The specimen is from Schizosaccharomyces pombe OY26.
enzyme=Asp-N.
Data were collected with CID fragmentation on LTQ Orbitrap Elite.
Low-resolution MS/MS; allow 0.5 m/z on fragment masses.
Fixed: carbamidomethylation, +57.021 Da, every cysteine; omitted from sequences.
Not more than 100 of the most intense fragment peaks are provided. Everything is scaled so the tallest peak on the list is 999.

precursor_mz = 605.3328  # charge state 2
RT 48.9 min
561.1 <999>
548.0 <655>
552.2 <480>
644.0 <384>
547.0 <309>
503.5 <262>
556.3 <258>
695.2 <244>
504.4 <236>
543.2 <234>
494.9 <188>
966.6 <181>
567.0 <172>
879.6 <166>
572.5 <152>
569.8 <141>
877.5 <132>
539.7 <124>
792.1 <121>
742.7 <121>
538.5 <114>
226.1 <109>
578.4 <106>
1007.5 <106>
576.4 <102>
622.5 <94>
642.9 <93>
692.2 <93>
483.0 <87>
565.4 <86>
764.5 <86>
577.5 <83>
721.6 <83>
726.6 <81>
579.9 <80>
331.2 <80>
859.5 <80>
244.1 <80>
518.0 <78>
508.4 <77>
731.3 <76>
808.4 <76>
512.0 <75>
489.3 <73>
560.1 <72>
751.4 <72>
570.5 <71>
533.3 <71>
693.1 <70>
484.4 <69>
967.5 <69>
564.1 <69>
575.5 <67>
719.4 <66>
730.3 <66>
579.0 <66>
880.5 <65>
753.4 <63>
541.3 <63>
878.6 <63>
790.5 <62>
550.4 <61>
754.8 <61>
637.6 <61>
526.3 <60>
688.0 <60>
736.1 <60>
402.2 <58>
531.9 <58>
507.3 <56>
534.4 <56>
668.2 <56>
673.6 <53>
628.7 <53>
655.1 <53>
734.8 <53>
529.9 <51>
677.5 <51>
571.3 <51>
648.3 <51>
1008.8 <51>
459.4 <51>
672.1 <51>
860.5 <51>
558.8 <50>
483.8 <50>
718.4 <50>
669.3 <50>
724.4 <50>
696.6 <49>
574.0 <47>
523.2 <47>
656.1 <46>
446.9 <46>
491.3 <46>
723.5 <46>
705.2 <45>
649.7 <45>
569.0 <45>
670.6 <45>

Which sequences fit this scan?
DKSAWYKKIA [99%]

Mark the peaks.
[(459.4, "y4"), (622.5, "y5"), (808.4, "y6"), (966.6, "y8"), (548.0, "y9^2"), (244.1, "b2"), (402.2, "b4"), (751.4, "b6"), (1007.5, "b8"), (561.1, "b9^2"), (226.1, "b2-18"), (879.6, "y7 or b7"), (967.5, "y8 13C")]